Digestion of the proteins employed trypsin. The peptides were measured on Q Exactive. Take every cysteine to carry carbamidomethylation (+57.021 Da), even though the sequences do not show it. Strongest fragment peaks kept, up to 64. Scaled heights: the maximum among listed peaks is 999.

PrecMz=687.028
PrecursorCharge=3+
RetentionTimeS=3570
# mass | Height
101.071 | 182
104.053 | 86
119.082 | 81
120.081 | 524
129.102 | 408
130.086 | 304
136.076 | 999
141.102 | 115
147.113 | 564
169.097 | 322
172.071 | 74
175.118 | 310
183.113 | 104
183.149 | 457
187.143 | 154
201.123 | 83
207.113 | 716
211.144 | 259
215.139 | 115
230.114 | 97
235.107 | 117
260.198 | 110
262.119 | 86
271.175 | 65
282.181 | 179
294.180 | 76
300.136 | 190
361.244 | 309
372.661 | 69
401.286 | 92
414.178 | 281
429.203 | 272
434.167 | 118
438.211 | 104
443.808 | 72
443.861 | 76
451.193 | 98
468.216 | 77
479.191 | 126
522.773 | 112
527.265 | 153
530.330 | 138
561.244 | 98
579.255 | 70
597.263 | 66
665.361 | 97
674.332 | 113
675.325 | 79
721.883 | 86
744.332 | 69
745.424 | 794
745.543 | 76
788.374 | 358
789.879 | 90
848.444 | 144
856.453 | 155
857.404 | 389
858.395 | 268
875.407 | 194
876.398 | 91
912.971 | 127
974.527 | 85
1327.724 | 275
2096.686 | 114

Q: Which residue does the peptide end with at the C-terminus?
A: K (lysine).

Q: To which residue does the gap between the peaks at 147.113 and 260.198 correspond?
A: Delta = 113.085; match: leucine or isoleucine (L/I) (residue mass 113.084).

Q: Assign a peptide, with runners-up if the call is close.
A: IPAMNFNSPLTQGNNVTIK
Confidence in the match: 98%

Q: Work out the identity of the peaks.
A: [(101.071, "imm. Q"), (104.053, "imm. M"), (120.081, "imm. F"), (129.102, "y1-H2O"), (130.086, "y1-NH3"), (141.102, "int(PA-CO)"), (147.113, "y1"), (169.097, "int(PA)"), (172.071, "int(GN)"), (183.113, "int(VT-H2O)"), (183.149, "a2"), (187.143, "int(LT-CO)"), (201.123, "int(VT)"), (211.144, "b2"), (215.139, "int(LT)"), (230.114, "int(TQ)"), (260.198, "y2"), (262.119, "int(NF)"), (282.181, "b3"), (300.136, "int(PAM)"), (361.244, "y3"), (414.178, "int(PAMN)"), (527.265, "b5"), (674.332, "b6"), (745.424, "y7"), (788.374, "b7"), (856.453, "y8-NH3"), (857.404, "b8-H2O"), (875.407, "b8"), (974.527, "y9")]